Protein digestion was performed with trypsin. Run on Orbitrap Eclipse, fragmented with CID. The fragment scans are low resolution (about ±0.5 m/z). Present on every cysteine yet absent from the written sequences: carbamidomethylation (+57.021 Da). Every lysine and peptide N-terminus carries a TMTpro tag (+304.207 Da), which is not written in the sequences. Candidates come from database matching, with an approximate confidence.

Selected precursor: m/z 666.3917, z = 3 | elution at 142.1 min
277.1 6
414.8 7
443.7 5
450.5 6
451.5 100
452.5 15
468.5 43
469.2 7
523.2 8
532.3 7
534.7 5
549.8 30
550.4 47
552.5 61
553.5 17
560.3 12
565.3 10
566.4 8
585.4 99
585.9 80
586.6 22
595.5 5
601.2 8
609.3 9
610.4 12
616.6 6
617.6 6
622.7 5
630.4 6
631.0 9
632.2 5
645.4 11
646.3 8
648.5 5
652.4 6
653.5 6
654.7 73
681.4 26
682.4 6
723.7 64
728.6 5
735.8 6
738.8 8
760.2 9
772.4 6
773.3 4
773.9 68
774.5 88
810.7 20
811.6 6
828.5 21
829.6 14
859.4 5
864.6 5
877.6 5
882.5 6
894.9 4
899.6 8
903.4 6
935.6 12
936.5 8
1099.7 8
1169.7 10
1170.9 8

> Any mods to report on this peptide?
No, there is none to report.

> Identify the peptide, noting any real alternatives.
FIVSLAYAFETK
Confidence in the match: confident, 99%
Not ruled out: n/a

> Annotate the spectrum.
451.5 = y(1), 585.4 = b(8)(2+), 773.9 = b(11)(2+) or y(11)(2+), 723.7 = b(10)(2+), 552.5 = y(2), 468.5 = b(6)(2+), 549.8 = b(7)(2+), 681.4 = y(3), 828.5 = y(4), 553.5 = y(2) M+1, 452.5 = y(1) M+1, 829.6 = y(4) M+1, 935.6 = b(6), 565.3 = b(2), 1169.7 = b(8), 936.5 = b(6) M+1, 899.6 = y(5), 1170.9 = b(8) M+1, 414.8 = y(4)(2+), 882.5 = y(5)-17, 450.5 = y(5)(2+), 682.4 = y(3) M+1, 864.6 = b(5)